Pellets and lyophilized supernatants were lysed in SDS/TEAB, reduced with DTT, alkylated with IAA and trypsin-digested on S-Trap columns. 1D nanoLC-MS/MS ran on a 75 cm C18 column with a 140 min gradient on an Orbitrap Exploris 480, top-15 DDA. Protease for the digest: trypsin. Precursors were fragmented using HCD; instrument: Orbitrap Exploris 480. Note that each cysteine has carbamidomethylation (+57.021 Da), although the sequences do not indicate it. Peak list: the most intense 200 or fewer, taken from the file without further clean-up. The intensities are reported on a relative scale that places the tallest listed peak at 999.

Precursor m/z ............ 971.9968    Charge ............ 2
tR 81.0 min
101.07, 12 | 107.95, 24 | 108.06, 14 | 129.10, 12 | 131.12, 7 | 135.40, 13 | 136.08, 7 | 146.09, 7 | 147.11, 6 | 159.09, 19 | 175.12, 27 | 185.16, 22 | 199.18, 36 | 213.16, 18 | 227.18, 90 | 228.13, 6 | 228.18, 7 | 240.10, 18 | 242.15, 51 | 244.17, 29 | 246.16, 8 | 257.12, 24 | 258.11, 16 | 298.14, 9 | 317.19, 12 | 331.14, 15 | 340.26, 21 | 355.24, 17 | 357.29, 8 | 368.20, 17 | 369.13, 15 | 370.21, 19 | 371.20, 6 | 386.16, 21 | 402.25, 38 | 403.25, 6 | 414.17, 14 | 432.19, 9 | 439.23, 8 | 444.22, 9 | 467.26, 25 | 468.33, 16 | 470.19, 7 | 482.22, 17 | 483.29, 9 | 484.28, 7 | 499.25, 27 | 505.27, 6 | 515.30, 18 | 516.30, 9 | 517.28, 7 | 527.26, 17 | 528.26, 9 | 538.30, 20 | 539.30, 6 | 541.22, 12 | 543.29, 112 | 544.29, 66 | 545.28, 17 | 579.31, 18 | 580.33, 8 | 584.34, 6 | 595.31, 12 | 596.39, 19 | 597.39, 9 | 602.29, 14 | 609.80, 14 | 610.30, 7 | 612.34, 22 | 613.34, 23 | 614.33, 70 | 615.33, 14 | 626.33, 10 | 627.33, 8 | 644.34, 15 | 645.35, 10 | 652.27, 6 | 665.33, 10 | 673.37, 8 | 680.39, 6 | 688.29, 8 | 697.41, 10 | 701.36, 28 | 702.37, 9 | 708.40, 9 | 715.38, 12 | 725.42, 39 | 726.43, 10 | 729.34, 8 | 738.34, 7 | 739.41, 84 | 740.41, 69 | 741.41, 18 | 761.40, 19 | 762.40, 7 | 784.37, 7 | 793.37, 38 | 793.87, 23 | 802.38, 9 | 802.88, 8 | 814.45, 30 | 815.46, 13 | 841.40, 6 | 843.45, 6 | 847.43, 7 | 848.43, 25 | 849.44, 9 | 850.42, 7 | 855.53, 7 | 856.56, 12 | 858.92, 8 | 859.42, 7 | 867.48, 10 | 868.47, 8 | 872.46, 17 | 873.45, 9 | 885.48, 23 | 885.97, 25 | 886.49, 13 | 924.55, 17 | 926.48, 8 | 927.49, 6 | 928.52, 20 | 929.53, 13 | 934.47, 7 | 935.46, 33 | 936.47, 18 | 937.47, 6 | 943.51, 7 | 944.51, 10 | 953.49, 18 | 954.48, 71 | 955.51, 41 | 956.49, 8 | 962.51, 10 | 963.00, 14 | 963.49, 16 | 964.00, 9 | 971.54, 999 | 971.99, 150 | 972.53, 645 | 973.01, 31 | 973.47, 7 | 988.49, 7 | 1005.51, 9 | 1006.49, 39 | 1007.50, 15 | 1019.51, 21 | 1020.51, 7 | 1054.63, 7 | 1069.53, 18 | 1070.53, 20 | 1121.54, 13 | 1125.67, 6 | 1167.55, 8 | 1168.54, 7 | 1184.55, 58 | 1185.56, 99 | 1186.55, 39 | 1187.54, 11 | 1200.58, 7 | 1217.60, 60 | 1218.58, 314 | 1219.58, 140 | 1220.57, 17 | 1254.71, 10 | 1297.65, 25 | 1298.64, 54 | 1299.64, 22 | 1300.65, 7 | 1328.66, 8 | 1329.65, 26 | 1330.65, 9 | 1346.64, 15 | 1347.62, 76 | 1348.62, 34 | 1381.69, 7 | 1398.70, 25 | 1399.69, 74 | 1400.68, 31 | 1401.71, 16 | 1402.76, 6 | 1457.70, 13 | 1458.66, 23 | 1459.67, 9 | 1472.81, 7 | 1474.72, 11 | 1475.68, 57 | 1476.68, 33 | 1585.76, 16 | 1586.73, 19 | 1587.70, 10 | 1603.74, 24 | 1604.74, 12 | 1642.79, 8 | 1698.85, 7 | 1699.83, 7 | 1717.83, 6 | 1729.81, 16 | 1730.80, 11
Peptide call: LLIQQEPDASSFPN[Deamidated]GGIR
Conf.: 0.98
PTMs: deamidation on N14
Calculated mass: 1941.9796 Da
Share of listed intensity explained: 28%
Bond coverage: 14 of 17
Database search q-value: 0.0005
Measured neutral mass: 1941.979 Da
Peak labels:
ion	m/z
y12	1218.58
y12 M+1	1219.58
b2	227.18
y13	1347.62
y6	614.33
y14	1475.68
y10	1006.49
b6	725.42
y4	402.25
y15-18^2	793.37
a2	199.18
y13 M+1	1348.62
y14 M+1	1476.68
y9	935.46
y1	175.12
internal IQQE	499.25
b12	1329.65
y8	848.43
y15	1603.74
y15-18^2 M+1	793.87
y14-17	1458.66
b3	340.26
internal QQE	386.16
y15-17	1586.73
internal IQQ	370.21
b5	596.39
y7	761.40
y9 M+1	936.47
internal LIQ	355.24
precursor-17^2	963.49
b4	468.33
y10 M+1	1007.50
y6 M+1	615.33
y12^2	609.80
precursor-18^2	963.00
y11	1121.54
y15 M+1	1604.74
immonium Q	101.07
b5 M+1	597.39
y14-17 M+1	1459.67
y8 M+1	849.44
internal LIQQ	483.29
y15^2	802.38
b12 M+1	1330.65
b6-17	708.40
y14-18^2	729.34
y15^2 M+1	802.88
y16^2	858.92
y16^2 M+1	859.42
y12-18	1200.58
b2 M+1	228.18
y5	517.28
y7 M+1	762.40
y14^2	738.34
y10-18	988.49
internal QEPD	470.19
y12^2 M+1	610.30
y16-17	1699.83
internal GGI	228.13
y9 M+2	937.47